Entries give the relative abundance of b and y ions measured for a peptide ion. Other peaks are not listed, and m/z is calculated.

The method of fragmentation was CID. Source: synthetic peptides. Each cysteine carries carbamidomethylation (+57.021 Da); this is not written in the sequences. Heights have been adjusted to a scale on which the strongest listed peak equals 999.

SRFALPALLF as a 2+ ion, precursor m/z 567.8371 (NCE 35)
279.170, 70 (y_2);
428.756, 160 (b_8++);
485.298, 999 (b_9++);
560.344, 100 (y_5);
575.330, 100 (b_5);
743.420, 20 (b_7);
856.504, 190 (b_8);
969.588, 50 (b_9)

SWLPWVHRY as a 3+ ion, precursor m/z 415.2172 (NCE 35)
274.119, 220 (b_2);
380.698, 20 (y_5++);
387.203, 30 (b_3);
429.224, 150 (y_6++);
475.241, 10 (y_3);
485.767, 999 (y_7++);
578.806, 20 (y_8++)

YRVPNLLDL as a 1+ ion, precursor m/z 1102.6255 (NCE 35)
320.172, 10 (b_2);
419.240, 20 (b_3);
630.336, 20 (b_5);
684.393, 40 (y_6);
743.420, 20 (b_6);
783.461, 20 (y_7);
856.504, 60 (b_7);
971.531, 999 (b_8)

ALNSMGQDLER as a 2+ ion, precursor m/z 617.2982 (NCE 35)
185.128, 30 (b_2);
299.171, 60 (b_3);
304.162, 70 (y_2);
386.203, 100 (b_4);
417.246, 70 (y_3);
424.700, 20 (y_7++);
468.216, 20 (y_8++);
517.244, 250 (b_5);
525.238, 629 (y_9++);
532.273, 150 (y_4);
574.265, 30 (b_6);
581.780, 70 (y_10++);
660.331, 100 (y_5);
702.324, 30 (b_7);
717.353, 999 (y_6);
817.351, 50 (b_8);
848.393, 320 (y_7);
930.435, 50 (b_9);
935.425, 300 (y_8);
1049.468, 190 (y_9);
1059.478, 70 (b_10)

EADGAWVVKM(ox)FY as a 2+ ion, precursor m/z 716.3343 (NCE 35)
316.114, 17 (b_3);
329.150, 203 (y_2);
444.173, 102 (b_5);
476.185, 152 (y_3);
494.752, 34 (y_7++);
552.263, 593 (b_10++);
604.280, 999 (y_4);
625.797, 643 (b_11++);
630.252, 186 (b_6);
651.813, 34 (y_11++);
703.348, 576 (y_5);
729.320, 169 (b_7);
802.417, 508 (y_6);
828.389, 406 (b_8);
956.484, 169 (b_9);
988.496, 423 (y_7);
1059.533, 34 (y_8);
1103.519, 305 (b_10);
1116.555, 51 (y_9);
1231.582, 34 (y_10);
1250.587, 68 (b_11)